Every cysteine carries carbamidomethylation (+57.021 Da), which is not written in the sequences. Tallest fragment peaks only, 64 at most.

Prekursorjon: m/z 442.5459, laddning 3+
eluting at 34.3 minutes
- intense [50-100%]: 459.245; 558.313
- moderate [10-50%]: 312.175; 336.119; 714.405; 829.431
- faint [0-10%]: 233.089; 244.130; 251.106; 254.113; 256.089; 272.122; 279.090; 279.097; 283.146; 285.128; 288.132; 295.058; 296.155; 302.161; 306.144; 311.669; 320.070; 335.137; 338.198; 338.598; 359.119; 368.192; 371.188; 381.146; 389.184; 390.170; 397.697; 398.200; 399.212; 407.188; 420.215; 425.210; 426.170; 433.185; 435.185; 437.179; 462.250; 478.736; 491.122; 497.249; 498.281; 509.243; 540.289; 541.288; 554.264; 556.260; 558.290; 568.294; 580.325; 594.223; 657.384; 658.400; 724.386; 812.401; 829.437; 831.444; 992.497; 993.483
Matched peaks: 312.175 is y2 +HR; 459.245 is y3 +F; 558.313 is y4 +V; 657.384 is y5 +V; 714.405 is y6 +G; 829.431 is y7 +D; 992.497 is y8 +Y; 541.288 is y4-NH3; 812.401 is y7-NH3; 594.223 is b5-H2O; 306.144 is a3; 272.122 is internal DGV; 279.097 is internal YD; 336.119 is internal YDG; 435.185 is internal YDGV
Suggested sequence: EGFYDGVVFHR
Estimated confidence: confident
PTMs: none
Chemical formula: C62H84N16O17
Monoisotopic mass: 1324.6200 Da
Intensity explained: 71%
From protein: Peptidyl-prolyl cis-trans isomerase (CCNA_01655, A0A0H3C7Y1)
Protein positions: 40-50
Observed mass: 1324.616 Da
Order taken from the database: E1-F3, H10-R11

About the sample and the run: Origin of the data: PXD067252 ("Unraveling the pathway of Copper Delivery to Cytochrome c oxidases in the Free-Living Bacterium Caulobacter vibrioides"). The biological material was derived from Caulobacter vibrioides NA1000. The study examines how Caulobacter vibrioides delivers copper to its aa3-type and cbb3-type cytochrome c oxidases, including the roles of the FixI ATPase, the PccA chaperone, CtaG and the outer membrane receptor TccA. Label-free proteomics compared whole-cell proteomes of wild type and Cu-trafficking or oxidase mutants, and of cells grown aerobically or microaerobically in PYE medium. Recorded for this sample: strain: NA1000; material: whole cells. Protein digestion was performed with trypsin. Note that the instrument was timsTOF Pro.